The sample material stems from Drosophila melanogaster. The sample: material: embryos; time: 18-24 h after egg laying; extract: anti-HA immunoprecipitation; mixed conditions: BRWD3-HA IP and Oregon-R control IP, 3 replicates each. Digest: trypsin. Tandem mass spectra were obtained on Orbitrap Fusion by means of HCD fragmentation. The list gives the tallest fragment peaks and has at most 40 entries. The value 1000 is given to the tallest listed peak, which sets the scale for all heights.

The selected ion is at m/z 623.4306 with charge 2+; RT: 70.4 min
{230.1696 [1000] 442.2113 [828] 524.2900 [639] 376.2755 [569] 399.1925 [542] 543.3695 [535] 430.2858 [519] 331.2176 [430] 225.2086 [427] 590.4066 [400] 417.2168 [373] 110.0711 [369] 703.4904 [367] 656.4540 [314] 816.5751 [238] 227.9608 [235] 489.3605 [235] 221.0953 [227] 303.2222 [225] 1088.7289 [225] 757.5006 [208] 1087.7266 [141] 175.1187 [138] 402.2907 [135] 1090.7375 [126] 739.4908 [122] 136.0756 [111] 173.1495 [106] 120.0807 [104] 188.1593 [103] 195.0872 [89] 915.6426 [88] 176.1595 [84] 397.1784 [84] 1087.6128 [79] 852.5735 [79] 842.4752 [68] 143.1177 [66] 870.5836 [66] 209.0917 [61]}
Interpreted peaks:
  376.2755 y1 +K[+229.1629]
  489.3605 y2 +L
  590.4066 y3 +T
  703.4904 y4 +L
  816.5751 y5 +I
  915.6426 y6 +V
  331.2176 b1 +[+229.1629]-T
  430.2858 b2 +V
  543.3695 b3 +I
  656.4540 b4 +L
  757.5006 b5 +T
  870.5836 b6 +L
  739.4908 b5-H2O
  852.5735 b6-H2O
  303.2222 a1
  402.2907 a2
  230.1696 whole tag
Possible peptides:
  [+229.1629]-TVILTLK[+229.1629], probability 0.50
  [+229.1629]-TVLITLK[+229.1629], probability 0.50
The I/L forms fit the peaks equally well.
Precursor neutral mass: 1244.847 Da